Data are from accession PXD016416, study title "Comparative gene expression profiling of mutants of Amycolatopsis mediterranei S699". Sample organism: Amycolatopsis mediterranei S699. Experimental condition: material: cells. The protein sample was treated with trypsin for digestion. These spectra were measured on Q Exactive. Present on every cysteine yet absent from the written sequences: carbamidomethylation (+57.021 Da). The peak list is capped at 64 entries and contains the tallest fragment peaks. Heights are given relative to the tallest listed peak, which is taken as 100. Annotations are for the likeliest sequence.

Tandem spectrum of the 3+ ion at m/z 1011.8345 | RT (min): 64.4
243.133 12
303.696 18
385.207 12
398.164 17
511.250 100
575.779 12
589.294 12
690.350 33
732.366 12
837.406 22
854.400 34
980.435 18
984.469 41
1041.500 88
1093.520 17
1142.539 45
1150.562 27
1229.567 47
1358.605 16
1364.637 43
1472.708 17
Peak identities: {"y6": 589.294, "y7 +T": 690.350, "y8 +F": 837.406, "y9 +F": 984.469, "y10 +G": 1041.500, "y11 +T": 1142.539, "y12 +S": 1229.567, "y13 +E": 1358.605, "b4": 398.164, "b5 +L": 511.250, "b9": 980.435, "b10 +L": 1093.520, "b11 +G": 1150.562, "b13 +VD": 1364.637, "int(EL)": 243.133, "int(LGVD)": 385.207}
Assignment: DPANLPWGELGVDVVLESTGFFTNADAAK (99%)
Modified residues: none
Mass error: +1.6 ppm
Share of listed intensity explained: 85%
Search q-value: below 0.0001
Protein's organism: Amycolatopsis mediterranei
Order taken from the database: D1-N4, P6-E9, V12-D13, V14-L16, N24-K29